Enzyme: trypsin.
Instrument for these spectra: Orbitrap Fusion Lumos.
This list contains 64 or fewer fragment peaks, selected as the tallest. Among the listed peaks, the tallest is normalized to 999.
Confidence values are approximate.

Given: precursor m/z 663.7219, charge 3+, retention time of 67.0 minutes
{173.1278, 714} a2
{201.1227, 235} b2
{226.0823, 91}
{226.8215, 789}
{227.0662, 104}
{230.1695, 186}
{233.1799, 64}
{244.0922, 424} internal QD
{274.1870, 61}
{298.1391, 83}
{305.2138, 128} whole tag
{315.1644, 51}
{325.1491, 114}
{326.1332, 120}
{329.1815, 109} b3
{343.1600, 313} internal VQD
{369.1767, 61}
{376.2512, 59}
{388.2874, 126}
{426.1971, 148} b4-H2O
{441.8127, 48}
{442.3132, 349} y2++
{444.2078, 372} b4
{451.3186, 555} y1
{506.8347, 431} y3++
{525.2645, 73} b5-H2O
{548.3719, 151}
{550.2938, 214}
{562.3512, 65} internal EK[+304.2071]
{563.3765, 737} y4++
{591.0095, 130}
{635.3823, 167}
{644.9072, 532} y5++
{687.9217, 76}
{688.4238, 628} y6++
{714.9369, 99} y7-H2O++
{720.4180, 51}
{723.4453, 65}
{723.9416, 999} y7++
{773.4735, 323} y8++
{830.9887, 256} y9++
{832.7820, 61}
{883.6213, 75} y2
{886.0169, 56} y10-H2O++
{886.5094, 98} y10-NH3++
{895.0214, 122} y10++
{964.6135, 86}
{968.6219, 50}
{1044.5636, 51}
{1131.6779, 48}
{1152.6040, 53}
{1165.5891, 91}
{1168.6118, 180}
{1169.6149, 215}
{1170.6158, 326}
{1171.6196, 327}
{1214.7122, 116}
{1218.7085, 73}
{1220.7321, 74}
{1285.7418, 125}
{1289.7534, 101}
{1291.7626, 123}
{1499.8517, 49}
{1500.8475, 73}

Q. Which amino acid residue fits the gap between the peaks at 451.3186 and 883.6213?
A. Observed difference: 432.3027. Matching residue: lysine (K) with a TMTpro tag. Residue mass: 432.3021.

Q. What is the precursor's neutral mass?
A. By the relation M = (m/z − 1.00728) × 3, M is 1988.144 Da.

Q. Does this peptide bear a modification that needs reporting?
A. Yes. What should be reported: a TMTpro tag on K11 and a TMTpro tag on K12.

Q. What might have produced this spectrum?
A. TVQDVASYLEK[+304.2071]K[+304.2071] (confidence 0.99)

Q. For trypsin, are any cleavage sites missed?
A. No cut occurred after K11, so the count is 1.